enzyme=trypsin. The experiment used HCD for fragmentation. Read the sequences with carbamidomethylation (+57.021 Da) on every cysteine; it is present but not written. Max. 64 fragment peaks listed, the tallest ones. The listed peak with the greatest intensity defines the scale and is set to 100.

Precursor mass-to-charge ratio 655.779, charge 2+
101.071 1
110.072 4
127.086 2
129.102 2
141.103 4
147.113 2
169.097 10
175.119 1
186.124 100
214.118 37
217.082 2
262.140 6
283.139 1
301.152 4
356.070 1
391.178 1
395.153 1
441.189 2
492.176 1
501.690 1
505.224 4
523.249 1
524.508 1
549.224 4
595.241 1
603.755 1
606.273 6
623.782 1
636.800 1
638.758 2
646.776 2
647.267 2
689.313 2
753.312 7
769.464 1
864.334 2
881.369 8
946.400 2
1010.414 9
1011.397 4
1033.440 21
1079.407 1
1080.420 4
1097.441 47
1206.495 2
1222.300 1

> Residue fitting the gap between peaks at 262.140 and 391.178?
The spacing of 129.038 matches glutamate (E), whose residue mass is 129.043.

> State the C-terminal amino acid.
Lysine, symbol K.

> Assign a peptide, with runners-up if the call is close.
NVSEQM[Oxidation]TNEDK, 0.99

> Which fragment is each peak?
147.113 is y1 +K, 262.140 is y2 +D, 391.178 is y3 +E, 505.224 is y4 +N, 606.273 is y5 +T, 753.312 is y6 +M[Oxidation], 881.369 is y7 +Q, 441.189 is y7²⁺, 1010.414 is y8 +E, 1097.441 is y9 +S, 549.224 is y9²⁺, 214.118 is b2 +NV, 301.152 is b3 +S, 129.102 is y1-H2O, 689.313 is y6-CH4SO, 864.334 is y7-NH3, 1033.440 is y9-CH4SO, 1080.420 is y9-NH3, 283.139 is b3-H2O, 186.124 is a2, 623.782 is parent-CH4SO²⁺, 646.776 is parent-H2O²⁺, 647.267 is parent-NH3²⁺, 217.082 is internal SE, 492.176 is internal SEQM[Oxidation], 101.071 is imm. Q

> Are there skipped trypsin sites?
No missed cleavages.

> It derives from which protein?
RecQ-mediated genome instability protein 1 (RMI1, Q9H9A7), residues 377 to 387.

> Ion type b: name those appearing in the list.
b2 and b3.